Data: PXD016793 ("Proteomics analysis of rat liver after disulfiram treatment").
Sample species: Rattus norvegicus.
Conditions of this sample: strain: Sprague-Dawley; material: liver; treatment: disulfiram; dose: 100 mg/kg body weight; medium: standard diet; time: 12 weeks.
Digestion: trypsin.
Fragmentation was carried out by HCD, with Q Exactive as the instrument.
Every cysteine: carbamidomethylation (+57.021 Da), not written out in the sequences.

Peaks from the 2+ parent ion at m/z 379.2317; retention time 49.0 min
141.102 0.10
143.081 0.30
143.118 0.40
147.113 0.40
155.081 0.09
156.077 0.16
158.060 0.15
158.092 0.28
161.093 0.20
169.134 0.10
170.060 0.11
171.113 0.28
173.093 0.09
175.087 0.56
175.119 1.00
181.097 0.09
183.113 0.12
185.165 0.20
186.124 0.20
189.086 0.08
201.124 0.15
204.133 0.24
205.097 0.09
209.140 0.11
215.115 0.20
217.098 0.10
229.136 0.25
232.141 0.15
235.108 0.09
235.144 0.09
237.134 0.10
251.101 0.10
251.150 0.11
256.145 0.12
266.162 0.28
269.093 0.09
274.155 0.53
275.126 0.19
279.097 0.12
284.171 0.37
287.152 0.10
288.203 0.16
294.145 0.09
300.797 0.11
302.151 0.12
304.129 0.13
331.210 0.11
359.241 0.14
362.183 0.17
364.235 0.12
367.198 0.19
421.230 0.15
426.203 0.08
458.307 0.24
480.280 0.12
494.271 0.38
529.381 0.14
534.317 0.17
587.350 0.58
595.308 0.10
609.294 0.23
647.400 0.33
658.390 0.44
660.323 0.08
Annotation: a2 143.118, y1-NH3 158.092, b2 171.113, y1 175.119, y2 288.203, y3 359.241, y4 458.307, y5 587.350, y6 658.390
Best hit: VAEVALR (weak) or VAEVAIR (weak)
Leucine and isoleucine cannot be told apart here.